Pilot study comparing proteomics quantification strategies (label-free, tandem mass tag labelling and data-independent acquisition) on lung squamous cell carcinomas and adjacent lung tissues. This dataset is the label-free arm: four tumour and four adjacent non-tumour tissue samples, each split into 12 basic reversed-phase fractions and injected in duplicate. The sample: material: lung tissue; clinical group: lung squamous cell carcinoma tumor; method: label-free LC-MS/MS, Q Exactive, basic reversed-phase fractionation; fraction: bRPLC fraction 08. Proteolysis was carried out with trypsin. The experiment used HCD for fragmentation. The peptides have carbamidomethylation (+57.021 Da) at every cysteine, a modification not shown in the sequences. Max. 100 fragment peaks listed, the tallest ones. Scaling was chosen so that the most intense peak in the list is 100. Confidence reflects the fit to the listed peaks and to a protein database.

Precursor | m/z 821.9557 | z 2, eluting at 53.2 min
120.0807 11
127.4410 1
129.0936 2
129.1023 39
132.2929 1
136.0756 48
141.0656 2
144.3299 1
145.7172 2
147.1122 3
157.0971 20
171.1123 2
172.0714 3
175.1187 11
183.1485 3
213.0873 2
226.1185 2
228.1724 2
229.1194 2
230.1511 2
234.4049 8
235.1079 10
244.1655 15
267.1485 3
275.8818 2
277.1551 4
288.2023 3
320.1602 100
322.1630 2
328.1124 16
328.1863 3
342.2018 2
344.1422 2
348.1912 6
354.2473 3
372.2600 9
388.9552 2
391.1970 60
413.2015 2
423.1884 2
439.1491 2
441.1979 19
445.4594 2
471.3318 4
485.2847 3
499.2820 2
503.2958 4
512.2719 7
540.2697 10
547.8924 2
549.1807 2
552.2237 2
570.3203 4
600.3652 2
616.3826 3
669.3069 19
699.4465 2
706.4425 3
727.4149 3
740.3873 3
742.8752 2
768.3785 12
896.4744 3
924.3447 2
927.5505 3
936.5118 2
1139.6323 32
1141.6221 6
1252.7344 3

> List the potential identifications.
[Carbamyl]-IYALPDDLVEVKPK
Match probability: 99%
Alternatives: nothing close

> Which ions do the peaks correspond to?
y1: 147.1122
y2: 244.1655
y3: 372.2600
y4: 471.3318
y5: 600.3652
y6: 699.4465
y8: 927.5505
y10: 1139.6323
y10++: 570.3203
b1: 157.0971
b2: 320.1602
b3: 391.1970
y3-H2O: 354.2473
b13-NH3++: 740.3873
a1: 129.1023
internal PD: 213.0873
internal VK: 228.1724
internal DL: 229.1194
internal YA: 235.1079
internal PDD: 328.1124
internal DLV: 328.1863
internal LVE: 342.2018
internal DDL: 344.1422
internal YAL: 348.1912
internal LPDD: 441.1979
internal PDDLV: 540.2697
internal PDDLVE: 669.3069
immonium Y: 136.0756

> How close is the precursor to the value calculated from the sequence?
Calculated m/z: 821.9562; error: -0.6 ppm.